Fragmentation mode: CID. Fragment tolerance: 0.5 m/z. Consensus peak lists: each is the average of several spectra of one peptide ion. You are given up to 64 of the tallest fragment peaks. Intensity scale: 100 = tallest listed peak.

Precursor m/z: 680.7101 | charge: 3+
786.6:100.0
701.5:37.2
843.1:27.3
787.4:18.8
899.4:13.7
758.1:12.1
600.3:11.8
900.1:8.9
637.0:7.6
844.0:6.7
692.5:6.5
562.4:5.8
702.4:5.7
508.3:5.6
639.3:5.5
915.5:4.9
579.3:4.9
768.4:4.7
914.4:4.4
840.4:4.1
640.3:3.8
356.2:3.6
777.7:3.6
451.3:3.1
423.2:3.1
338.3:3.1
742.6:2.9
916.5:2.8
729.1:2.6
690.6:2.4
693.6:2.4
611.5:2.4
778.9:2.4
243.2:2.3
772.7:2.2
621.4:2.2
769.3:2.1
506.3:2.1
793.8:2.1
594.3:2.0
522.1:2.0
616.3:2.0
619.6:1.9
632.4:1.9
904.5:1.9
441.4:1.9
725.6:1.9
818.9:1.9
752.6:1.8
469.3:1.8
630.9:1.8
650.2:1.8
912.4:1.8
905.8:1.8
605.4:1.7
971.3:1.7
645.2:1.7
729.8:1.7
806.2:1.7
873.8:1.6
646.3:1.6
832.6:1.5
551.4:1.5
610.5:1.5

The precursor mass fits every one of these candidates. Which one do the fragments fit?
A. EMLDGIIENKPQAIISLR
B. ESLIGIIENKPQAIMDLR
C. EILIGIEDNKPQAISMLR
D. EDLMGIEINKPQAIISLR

Select C (EILIGIEDNKPQAISMLR). Tally of matched b and y ions: 1 for A, 1 for B, 19 for C and 0 for D.

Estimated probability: 99%
Fragment assignments:
506.3 → y4
915.5 → y8
579.3 → y10++
637.0 → y11++
701.5 → y12++
758.1 → y13++
786.6 → y14++
843.1 → y15++
899.4 → y16++
600.3 → y16+++
243.2 → b2
356.2 → b3
639.3 → b6
768.4 → b7
451.3 → b4-H2O
508.3 → b5-H2O
621.4 → b6-H2O
769.3 → b7 isotope
916.5 → y8 isotope